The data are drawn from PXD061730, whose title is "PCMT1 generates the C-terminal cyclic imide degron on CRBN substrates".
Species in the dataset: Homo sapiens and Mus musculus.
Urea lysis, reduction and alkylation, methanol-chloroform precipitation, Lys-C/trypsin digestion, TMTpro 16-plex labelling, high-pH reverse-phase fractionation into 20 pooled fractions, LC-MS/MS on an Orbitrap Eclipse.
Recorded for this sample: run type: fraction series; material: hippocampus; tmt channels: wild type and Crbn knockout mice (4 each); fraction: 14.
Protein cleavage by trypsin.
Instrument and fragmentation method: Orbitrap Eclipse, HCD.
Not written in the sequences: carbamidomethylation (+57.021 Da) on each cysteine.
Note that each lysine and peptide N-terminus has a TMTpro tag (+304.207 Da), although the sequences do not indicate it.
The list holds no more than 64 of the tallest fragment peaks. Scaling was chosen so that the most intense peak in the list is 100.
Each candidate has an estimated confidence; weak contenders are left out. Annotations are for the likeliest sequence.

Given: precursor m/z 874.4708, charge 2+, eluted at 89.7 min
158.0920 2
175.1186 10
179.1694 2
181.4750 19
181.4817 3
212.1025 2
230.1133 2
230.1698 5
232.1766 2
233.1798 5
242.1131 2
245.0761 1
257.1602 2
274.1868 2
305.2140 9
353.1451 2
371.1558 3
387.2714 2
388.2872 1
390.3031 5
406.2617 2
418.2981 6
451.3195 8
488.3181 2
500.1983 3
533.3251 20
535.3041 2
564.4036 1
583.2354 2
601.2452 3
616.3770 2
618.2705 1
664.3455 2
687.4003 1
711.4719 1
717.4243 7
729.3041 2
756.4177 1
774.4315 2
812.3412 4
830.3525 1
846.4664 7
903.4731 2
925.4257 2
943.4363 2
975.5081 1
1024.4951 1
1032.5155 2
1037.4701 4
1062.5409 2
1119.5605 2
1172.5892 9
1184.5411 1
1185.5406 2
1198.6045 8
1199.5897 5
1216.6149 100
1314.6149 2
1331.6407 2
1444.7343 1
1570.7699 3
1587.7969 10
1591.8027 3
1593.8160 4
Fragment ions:
305.2140  tag ion
406.2617  b(1)
451.3195  y(1)
535.3041  b(2)
564.4036  y(2)
664.3455  b(3)
711.4719  y(3)
1037.4701  b(7)
1184.5411  b(8)
Top candidate: TEEGNSDFLK (0.90)
PTMs: only the fixed ones
Chemical formula: C64[13C]14H124N14[15N]4O26
Intensity explained: 9%
Measured neutral mass: 1746.927 Da
Residues the ladder does not order: G4-D7
Apparently also in the isolation window: LDPGSEETQTLVR, charge 2, m/z 874.97; its peaks: y(1) 175.1186, y(2) 274.1868, y(3) 387.2714, y(4) 488.3181, b(2) 533.3251, y(5) 616.3770, b(4) 687.4003, y(6) 717.4243, b(5) 774.4315, y(7) 846.4664, b(6) 903.4731, y(8) 975.5081, b(7) 1032.5155, y(9) 1062.5409, y(10) 1119.5605, y(11) 1216.6149, y(12) 1331.6407